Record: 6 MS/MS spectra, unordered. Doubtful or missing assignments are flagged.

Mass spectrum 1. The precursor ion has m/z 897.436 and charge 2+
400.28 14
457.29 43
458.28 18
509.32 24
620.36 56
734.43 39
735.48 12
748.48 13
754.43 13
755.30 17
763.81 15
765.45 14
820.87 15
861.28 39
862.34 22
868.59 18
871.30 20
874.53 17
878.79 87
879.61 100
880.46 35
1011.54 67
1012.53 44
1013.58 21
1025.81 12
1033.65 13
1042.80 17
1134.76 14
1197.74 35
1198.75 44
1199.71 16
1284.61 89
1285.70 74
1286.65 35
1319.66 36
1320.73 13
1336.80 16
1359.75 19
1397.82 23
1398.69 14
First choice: GPLQLSWN[Deamidated]YNYGPAGR
Est. probability: 0.40
Not ruled out: GPIQLSWN[Deamidated]YNYGPAGR [0.40]; GPLQLSWNYN[Deamidated]YGPAGR [0.15]
Interpreted peaks under the best match: y4 at 400.28, y5 at 457.29, y6 at 620.36, y7 at 734.43, y9 at 1012.53, y10 at 1198.75, y12 at 1398.69, y13++ at 763.81, b5 at 509.32, b7-NH3 at 765.45, b11-H2O at 1319.66, a7 at 754.43, y5 iso1 at 458.28, y7 iso1 at 735.48, y9 iso1 at 1013.58, y10 iso1 at 1199.71, b11-H2O iso1 at 1320.73

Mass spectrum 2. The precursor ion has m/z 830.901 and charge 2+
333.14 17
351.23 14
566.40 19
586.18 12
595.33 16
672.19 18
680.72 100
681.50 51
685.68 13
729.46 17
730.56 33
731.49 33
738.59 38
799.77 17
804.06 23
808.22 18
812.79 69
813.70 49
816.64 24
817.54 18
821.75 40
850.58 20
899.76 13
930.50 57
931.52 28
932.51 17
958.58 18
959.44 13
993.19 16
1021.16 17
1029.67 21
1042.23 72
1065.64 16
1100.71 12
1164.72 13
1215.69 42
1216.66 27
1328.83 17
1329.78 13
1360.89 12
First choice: NAFLS[Formyl]AVNSYSQFGK
Est. probability: 0.90
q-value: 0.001
Interpreted peaks: y3 at 351.23, y5 at 566.40, y6 at 729.46, y7 at 816.64, y8 at 930.50, y9 at 1029.67, y10 at 1100.71, y11 at 1215.69, y12 at 1328.83, y13++ at 738.59, b3 at 333.14, b7 at 731.49, b11-H2O at 1164.72, precursor-H2O++ at 821.75, y8 iso1 at 931.52, y11 iso1 at 1216.66, y12 iso1 at 1329.78

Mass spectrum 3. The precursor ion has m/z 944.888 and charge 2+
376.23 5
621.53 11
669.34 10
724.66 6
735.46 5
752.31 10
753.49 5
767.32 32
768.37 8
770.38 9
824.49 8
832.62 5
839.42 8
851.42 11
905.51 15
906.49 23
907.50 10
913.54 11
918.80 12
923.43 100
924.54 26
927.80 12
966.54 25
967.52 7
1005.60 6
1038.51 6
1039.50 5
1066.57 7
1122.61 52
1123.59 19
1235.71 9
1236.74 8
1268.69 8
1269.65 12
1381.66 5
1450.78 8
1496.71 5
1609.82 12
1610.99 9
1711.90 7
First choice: DYC[Carbamidomethyl]SQLGVS[Formyl]TENNLTC[Carbamidomethyl]
Est. probability: 0.90
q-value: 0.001
Interpreted peaks: y5 at 621.53, y7 at 851.42, y8 at 966.54, y10 at 1122.61, y11 at 1235.71, y13 at 1450.78, b6 at 767.32, b7 at 824.49, b8 at 923.43, b9 at 1038.51, b11 at 1268.69, b13 at 1496.71, b14 at 1609.82, y3-NH3 at 376.23, b8-H2O at 905.51, b8-NH3 at 906.49, b6 iso1 at 768.37, b8-NH3 iso1 at 907.50, b8 iso1 at 924.54, y8 iso1 at 967.52, y10 iso1 at 1123.59, y11 iso1 at 1236.74

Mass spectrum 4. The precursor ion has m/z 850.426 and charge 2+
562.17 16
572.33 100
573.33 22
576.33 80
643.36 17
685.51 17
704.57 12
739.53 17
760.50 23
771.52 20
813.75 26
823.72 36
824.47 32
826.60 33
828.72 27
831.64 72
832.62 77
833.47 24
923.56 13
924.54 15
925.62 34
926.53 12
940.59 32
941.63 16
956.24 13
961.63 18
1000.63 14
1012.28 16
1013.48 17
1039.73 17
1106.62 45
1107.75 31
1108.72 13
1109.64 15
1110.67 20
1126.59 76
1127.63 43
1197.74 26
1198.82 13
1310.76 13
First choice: [Carbamidomethyl]-NAFLSAVNSYPQFGK
Est. probability: 0.60
Not ruled out: none of these [0.40]
Interpreted peaks: y5 at 576.33, y6 at 739.53, y7 at 826.60, y8 at 940.59, y9 at 1039.73, y10 at 1110.67, y11 at 1197.74, y12 at 1310.76, b7 at 760.50, b9 at 961.63, y8-NH3 at 923.56, b5-H2O at 572.33, b6-H2O at 643.36, b10-H2O at 1106.62, y8 iso1 at 941.63, b10-H2O iso1 at 1107.75, y11 iso1 at 1198.82

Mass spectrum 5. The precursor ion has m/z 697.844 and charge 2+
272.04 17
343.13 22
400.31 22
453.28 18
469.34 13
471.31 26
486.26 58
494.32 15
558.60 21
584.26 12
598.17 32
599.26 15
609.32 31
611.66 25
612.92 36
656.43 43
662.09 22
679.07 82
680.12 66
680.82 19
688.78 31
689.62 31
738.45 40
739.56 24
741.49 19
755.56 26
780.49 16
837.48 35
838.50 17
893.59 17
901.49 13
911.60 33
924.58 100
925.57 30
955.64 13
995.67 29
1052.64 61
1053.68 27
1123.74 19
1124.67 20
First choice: AEAAGASVEN[Deamidated]FLSK
Est. probability: 0.99
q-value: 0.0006
Interpreted peaks: y4 at 494.32, y5 at 609.32, y6 at 738.45, y7 at 837.48, y8 at 924.58, y9 at 995.67, y10 at 1052.64, y11 at 1123.74, y12++ at 598.17, b4 at 343.13, b5 at 400.31, b6 at 471.31, b10 at 901.49, b6-H2O at 453.28, precursor-H2O++ at 688.78, y6 iso1 at 739.56, y7 iso1 at 838.50, y8 iso1 at 925.57, y10 iso1 at 1053.68

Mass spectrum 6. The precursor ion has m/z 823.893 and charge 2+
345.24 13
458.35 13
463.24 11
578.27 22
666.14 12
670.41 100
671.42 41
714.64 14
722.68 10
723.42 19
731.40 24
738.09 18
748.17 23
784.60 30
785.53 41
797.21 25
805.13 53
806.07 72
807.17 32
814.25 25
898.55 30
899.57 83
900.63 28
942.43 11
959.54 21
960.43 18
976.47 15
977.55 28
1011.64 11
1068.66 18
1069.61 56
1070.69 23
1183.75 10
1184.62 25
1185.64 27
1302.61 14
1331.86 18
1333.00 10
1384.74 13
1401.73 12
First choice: SNNFDGLNN[Deamidated]PDIVAR
Est. probability: 0.60
Not ruled out: SNNFDGLN[Deamidated]NPDIVAR [0.35]
The doubt is over which residue is modified.
Interpreted peaks under the best match: y3 at 345.24, y4 at 458.35, y6 at 670.41, y7 at 785.53, y8 at 899.57, y10 at 1069.61, y11 at 1184.62, y13++ at 723.42, b4 at 463.24, b5 at 578.27, b9 at 977.55, b12 at 1302.61, b13 at 1401.73, b7-NH3 at 731.40, y6 iso1 at 671.42, y8 iso1 at 900.63, y10 iso1 at 1070.69

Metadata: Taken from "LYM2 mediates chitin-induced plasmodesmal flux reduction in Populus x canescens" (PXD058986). Origin (species): Populus tremula x Populus alba. Enzyme used for proteolysis: trypsin. The experiment used LTQ Orbitrap Velos as its mass spectrometer. Fragments were measured at unit resolution, so match them within 0.5 m/z.